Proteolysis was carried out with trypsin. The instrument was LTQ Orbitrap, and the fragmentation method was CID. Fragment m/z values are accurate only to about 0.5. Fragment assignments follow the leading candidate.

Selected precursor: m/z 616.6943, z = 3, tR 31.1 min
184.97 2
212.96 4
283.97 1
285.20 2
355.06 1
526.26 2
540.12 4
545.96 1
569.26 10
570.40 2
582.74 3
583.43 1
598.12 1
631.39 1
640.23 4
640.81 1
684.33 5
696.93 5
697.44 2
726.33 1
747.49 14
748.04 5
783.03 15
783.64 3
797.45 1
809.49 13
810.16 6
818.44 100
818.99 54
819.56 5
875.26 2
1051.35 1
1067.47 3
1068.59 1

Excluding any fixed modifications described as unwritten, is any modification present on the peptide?
The answer is no.

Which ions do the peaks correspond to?
569.26,y5
684.33,y6 +D
797.45,y7 +I
696.93,y12^2+
747.49,y13^2+ +T
783.03,y14^2+ +A
818.44,y15^2+ +A
212.96,b2 +VI
726.33,b7
582.74,b11^2+
640.23,b12^2+ +D
809.49,y15-H2O^2+
570.40,y5 iso1

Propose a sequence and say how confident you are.
VIAATNRPDIIDPALIR (confident, 99%)

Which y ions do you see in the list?
y5, y6, y7, y12, y13, y14 and y15.

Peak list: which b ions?
b2, b7, b11 and b12.